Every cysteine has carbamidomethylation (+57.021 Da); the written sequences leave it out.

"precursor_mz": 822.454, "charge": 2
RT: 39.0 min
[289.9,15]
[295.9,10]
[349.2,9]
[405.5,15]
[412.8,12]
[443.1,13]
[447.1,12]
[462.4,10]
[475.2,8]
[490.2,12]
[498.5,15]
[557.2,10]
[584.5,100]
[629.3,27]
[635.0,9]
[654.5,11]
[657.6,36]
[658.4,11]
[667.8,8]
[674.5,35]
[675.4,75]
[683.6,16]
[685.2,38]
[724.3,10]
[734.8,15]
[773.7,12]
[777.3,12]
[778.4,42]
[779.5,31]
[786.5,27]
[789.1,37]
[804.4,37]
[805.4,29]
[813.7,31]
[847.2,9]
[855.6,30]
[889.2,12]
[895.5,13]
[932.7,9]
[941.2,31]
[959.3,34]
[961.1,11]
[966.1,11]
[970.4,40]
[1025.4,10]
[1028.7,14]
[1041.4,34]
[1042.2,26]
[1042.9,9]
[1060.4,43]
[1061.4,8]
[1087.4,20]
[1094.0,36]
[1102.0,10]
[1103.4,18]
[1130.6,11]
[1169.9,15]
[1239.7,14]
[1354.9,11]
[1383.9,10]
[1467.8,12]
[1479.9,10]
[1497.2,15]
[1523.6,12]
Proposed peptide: FIDVQADGLTPNIIK (0.99)
Formula: C75H122N18O23 | Theoretical neutral mass: 1642.8930 Da | Matched intensity: 37% | Cleavages seen: 7 of 14 | Taxon: Anaerotignum neopropionicum | Cleavage: one end was not made by the enzyme | Order taken from the database: F1-D3, G8-L9, P11-K15
Assignments: 447.1 a4; 475.2 b4; 584.5 y5; 635.0 y12++; 674.5 b6; 685.2 y6; 789.1 b7; 813.7 precursor-H2O++; 855.6 y8; 959.3 b9; 970.4 y9; 1041.4 y10; 1042.2 y10 isotope; 1060.4 b10; 1061.4 b10 isotope

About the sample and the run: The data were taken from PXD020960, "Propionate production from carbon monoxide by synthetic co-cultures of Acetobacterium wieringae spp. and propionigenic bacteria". Species listed for the study: Acetobacterium wieringae and Anaerotignum neopropionicum DSM 3847. The protein sample was treated with trypsin for digestion. Fragment spectra were generated by CID and measured on LTQ Orbitrap. Fragment tolerance: 0.5 m/z.